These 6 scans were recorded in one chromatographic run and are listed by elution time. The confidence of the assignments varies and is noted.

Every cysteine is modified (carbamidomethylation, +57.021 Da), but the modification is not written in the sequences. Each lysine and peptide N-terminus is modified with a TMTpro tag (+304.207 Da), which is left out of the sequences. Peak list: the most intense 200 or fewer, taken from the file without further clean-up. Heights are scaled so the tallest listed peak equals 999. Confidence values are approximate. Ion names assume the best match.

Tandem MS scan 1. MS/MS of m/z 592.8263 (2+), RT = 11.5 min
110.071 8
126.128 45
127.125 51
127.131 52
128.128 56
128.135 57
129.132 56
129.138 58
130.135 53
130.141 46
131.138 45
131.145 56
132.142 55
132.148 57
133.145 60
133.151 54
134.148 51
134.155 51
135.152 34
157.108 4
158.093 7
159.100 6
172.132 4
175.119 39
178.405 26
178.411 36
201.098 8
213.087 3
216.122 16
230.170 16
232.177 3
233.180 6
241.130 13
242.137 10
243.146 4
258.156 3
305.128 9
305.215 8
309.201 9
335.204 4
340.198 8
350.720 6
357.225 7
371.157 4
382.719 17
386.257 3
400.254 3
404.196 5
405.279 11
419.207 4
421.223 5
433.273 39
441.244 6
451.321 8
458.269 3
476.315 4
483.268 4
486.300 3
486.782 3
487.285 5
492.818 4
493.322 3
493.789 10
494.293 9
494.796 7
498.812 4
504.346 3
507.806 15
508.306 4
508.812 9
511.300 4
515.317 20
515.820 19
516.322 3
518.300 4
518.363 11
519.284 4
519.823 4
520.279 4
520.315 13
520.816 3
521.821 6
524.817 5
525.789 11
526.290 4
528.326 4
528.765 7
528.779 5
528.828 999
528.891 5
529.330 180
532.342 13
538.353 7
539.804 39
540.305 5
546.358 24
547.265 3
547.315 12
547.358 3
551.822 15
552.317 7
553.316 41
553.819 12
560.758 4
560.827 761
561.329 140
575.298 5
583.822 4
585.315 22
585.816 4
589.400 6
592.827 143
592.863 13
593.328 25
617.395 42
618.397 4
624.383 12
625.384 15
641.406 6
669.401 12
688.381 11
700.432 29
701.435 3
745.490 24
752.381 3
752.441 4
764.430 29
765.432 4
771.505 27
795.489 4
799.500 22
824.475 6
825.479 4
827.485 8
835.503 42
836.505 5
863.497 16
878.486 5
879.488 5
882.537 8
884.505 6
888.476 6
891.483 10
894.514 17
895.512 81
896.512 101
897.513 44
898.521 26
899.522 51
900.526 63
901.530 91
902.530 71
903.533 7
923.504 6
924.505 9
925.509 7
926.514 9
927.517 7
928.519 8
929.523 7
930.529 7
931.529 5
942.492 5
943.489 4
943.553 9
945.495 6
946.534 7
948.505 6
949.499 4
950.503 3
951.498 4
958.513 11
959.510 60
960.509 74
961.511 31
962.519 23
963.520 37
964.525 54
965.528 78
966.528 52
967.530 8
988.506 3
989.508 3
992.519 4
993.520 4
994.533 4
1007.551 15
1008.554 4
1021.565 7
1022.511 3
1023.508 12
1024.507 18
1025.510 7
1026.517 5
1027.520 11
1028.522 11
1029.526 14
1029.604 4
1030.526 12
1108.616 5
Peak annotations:
* 175.119 = y1
* 421.223 = y3
* 752.381 = y6
* 433.273 = b1
* 546.358 = b2
* 617.395 = b3
* 764.430 = b4
* 863.497 = b5
* 157.108 = y1-H2O
* 158.093 = y1-NH3
* 258.156 = y2-CH4SO
* 305.128 = y2-NH3
* 357.225 = y3-CH4SO
* 404.196 = y3-NH3
* 575.298 = y5-CH4SO
* 688.381 = y6-CH4SO
* 700.432 = b4-CH4SO
* 799.500 = b5-CH4SO
* 946.534 = b6-CH4SO
* 992.519 = b6-H2O
* 405.279 = a1
* 518.363 = a2
* 589.400 = a3
* 835.503 = a5
* 560.827 = precursor-CH4SO++
* 583.822 = precursor-H2O++
* 592.827 = precursor++
* 305.215 = cleaved tag
* 126.128 = reporter ion
* 127.125 = reporter ion
* 127.131 = reporter ion
* 128.128 = reporter ion
* 128.135 = reporter ion
* 129.132 = reporter ion
* 129.138 = reporter ion
* 130.135 = reporter ion
* 130.141 = reporter ion
* 131.138 = reporter ion
* 131.145 = reporter ion
* 132.142 = reporter ion
* 132.148 = reporter ion
* 133.145 = reporter ion
* 133.151 = reporter ion
* 134.148 = reporter ion
* 134.155 = reporter ion
* 135.152 = reporter ion
* 547.358 = b2 isotope
* 561.329 = precursor-CH4SO++ isotope
* 593.328 = precursor++ isotope
* 618.397 = b3 isotope
* 701.435 = b4-CH4SO isotope
* 765.432 = b4 isotope
* 836.505 = a5 isotope
* 993.520 = b6-H2O isotope
Leading candidate: QLAM(ox)VM(ox)R
Conf.: high, 90%

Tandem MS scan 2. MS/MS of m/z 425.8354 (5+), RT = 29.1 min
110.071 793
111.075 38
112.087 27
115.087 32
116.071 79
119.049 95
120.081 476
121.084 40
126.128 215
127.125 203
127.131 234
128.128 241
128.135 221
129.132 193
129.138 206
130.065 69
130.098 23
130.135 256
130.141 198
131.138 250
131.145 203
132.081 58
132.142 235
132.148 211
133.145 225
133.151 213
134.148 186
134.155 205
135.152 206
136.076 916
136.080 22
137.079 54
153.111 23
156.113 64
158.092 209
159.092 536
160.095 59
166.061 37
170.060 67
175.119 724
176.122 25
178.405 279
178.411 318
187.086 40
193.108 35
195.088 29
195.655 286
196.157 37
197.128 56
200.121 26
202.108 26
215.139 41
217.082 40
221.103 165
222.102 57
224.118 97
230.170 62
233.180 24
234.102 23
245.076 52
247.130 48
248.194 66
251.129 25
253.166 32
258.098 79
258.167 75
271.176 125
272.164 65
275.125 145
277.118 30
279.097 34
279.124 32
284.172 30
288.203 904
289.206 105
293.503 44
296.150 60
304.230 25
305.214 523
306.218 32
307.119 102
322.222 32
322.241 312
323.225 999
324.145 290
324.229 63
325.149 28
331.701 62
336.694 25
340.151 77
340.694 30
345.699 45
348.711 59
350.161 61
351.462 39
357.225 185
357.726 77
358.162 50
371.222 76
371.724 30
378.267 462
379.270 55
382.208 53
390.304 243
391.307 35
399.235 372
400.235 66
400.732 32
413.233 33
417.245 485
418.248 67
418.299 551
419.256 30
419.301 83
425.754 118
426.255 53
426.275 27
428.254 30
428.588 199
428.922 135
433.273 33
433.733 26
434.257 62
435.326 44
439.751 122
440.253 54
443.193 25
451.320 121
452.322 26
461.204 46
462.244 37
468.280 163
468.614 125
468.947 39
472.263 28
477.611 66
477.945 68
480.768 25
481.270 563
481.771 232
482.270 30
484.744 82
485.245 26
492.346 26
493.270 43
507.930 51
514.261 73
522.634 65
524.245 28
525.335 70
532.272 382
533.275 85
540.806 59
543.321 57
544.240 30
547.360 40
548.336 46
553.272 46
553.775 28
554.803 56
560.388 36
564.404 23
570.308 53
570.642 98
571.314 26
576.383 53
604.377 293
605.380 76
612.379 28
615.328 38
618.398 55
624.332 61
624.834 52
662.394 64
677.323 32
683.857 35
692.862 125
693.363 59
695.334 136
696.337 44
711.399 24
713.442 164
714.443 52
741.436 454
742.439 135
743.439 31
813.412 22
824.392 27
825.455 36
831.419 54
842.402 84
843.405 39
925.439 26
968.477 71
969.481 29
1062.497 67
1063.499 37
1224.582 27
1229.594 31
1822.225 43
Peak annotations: none
Leading candidate: no reliable match

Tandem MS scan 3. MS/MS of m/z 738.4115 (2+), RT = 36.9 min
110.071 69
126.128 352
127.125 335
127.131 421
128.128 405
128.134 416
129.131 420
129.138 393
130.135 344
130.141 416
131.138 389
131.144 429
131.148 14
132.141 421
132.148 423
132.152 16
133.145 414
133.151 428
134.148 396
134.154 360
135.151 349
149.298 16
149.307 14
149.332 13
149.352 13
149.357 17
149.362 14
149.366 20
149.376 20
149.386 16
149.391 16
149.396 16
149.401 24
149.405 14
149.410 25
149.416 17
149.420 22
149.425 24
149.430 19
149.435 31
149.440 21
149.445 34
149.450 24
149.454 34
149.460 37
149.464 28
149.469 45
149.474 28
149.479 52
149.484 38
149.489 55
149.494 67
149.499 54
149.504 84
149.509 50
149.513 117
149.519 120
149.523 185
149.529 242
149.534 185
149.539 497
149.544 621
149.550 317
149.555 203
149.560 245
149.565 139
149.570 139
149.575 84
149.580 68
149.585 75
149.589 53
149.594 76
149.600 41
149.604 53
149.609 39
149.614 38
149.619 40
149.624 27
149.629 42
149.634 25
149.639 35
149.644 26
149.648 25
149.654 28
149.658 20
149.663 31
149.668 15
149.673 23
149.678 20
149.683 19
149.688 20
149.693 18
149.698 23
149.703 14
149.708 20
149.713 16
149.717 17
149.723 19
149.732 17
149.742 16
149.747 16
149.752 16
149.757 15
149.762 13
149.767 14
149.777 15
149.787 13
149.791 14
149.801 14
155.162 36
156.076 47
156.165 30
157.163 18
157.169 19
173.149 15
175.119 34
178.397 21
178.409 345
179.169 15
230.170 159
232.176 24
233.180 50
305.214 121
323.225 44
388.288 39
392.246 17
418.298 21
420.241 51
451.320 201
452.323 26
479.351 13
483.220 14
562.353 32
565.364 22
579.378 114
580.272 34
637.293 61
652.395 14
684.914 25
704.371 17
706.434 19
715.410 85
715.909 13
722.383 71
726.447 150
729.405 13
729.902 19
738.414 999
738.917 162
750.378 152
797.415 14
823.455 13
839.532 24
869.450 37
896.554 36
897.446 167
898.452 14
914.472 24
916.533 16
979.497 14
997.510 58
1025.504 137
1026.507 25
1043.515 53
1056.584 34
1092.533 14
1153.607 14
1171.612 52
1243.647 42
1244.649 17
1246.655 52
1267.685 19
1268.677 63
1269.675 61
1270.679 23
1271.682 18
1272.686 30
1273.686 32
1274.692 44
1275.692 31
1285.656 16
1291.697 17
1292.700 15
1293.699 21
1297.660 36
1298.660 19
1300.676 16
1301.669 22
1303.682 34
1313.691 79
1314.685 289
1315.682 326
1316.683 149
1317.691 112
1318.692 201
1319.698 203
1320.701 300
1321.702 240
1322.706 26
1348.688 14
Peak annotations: none
Leading candidate: unidentified

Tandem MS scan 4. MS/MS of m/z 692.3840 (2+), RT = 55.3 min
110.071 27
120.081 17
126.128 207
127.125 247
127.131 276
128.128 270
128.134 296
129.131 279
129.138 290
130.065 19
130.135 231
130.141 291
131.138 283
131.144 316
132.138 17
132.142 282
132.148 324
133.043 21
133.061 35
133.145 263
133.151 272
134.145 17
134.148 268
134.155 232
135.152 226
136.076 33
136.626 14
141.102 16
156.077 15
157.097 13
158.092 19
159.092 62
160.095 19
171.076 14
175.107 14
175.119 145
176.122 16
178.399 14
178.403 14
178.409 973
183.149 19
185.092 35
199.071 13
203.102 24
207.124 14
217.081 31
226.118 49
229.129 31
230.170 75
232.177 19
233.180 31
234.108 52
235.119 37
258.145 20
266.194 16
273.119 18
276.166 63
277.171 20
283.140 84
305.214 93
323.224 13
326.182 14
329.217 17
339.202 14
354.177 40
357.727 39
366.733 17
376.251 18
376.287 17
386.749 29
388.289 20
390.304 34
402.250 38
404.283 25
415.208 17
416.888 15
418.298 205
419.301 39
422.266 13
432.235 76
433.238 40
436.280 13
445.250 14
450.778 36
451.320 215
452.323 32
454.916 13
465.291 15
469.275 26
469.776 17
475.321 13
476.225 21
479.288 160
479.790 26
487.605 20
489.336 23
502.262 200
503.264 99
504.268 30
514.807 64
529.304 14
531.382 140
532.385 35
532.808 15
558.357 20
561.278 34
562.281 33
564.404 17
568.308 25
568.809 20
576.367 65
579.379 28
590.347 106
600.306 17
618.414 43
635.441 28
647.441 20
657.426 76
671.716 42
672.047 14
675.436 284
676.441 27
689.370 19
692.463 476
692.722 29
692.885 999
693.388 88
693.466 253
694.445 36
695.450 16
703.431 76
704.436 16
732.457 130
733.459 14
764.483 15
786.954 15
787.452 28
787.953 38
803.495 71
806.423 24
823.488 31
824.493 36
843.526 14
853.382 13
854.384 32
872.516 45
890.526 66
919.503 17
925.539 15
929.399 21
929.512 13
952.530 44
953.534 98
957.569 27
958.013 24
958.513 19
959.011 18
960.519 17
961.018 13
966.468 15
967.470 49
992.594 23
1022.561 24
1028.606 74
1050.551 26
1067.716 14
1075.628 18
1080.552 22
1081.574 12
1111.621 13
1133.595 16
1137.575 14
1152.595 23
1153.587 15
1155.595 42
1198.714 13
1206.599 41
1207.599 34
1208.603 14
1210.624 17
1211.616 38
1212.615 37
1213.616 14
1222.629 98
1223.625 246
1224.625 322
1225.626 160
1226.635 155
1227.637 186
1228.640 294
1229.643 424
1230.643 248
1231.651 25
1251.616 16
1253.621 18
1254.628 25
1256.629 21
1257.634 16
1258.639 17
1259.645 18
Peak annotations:
* 175.119 = y1
* 432.235 = y3
* 561.278 = y4
* 853.382 = y6
* 966.468 = y7
* 418.298 = b1
* 531.382 = b2
* 694.445 = b3
* 823.488 = b4
* 952.530 = b5
* 158.092 = y1-NH3
* 229.129 = y2-NH3
* 415.208 = y3-NH3
* 390.304 = a1
* 136.076 = Y immonium
* 159.092 = W immonium
* 305.214 = cleaved tag
* 126.128 = reporter ion
* 127.125 = reporter ion
* 127.131 = reporter ion
* 128.128 = reporter ion
* 128.134 = reporter ion
* 129.131 = reporter ion
* 129.138 = reporter ion
* 130.135 = reporter ion
* 130.141 = reporter ion
* 131.138 = reporter ion
* 131.144 = reporter ion
* 132.138 = reporter ion
* 132.142 = reporter ion
* 132.148 = reporter ion
* 133.145 = reporter ion
* 133.151 = reporter ion
* 134.145 = reporter ion
* 134.148 = reporter ion
* 134.155 = reporter ion
* 135.152 = reporter ion
* 160.095 = W immonium isotope
* 176.122 = y1 isotope
* 419.301 = b1 isotope
* 433.238 = y3 isotope
* 532.385 = b2 isotope
* 695.450 = b3 isotope
Leading candidate: LLYEEWAR
Conf.: moderate, 75%

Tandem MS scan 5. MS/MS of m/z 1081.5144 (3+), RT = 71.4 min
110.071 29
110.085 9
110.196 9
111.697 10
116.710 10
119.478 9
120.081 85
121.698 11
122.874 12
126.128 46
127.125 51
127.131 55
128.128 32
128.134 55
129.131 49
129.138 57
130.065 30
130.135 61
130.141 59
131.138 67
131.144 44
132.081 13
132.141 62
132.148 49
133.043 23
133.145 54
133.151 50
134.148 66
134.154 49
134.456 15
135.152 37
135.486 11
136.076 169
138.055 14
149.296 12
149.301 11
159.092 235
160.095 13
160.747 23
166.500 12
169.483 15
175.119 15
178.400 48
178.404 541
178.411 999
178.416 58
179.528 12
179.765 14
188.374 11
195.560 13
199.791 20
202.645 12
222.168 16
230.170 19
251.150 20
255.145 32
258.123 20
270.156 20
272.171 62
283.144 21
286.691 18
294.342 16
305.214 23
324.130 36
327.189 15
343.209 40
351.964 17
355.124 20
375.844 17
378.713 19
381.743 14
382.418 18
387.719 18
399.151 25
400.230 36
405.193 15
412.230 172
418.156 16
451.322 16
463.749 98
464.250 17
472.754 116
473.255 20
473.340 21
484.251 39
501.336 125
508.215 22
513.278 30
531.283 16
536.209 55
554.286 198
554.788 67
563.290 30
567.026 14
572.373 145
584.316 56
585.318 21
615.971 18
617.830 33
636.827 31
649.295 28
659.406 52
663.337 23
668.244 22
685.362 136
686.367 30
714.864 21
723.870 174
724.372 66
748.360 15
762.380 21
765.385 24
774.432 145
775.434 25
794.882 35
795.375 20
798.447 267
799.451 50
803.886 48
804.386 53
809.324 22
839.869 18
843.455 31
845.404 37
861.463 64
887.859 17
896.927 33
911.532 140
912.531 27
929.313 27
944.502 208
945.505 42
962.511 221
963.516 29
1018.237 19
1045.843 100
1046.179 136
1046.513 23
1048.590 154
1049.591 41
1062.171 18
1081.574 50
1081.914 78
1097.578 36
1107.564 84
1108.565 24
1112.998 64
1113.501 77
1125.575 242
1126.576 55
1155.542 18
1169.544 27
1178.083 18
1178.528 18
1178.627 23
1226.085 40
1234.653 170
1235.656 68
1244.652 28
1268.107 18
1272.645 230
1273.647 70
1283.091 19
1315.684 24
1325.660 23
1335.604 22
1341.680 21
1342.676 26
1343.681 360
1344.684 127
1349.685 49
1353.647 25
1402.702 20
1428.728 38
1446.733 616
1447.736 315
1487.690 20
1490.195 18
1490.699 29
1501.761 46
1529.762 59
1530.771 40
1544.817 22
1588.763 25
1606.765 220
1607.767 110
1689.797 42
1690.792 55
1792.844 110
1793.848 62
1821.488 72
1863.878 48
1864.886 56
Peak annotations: none
Leading candidate: no reliable match

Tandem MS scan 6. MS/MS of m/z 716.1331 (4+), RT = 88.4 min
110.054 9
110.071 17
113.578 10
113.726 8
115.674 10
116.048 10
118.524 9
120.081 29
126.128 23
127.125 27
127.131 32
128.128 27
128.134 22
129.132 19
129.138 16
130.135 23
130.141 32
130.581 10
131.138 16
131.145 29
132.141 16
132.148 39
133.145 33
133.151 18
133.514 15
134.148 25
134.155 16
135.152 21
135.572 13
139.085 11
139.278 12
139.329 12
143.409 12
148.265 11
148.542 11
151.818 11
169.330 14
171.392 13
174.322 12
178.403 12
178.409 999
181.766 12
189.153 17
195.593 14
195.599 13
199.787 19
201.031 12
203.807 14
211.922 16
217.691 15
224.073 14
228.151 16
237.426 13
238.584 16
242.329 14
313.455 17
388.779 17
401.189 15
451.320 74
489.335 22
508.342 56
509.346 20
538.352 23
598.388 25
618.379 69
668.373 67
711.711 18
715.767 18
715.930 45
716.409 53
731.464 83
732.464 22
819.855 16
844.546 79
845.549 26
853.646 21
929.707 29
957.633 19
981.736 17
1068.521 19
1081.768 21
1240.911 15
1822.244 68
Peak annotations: none
Leading candidate: no reliable match

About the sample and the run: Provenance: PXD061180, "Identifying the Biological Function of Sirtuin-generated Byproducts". The sample derives from Homo sapiens. The sample: strain: HCT116; material: cell lysate; extract: soluble fraction after 48-58 °C heat gradient; multiplexed treatments: water control, O-acetyl-ADP-ribose, ADP-ribose, nicotinamide, NAD, AMP (1 mM each). Enzymatic digestion was performed using trypsin. Spectra were recorded on Orbitrap Fusion Lumos using HCD fragmentation.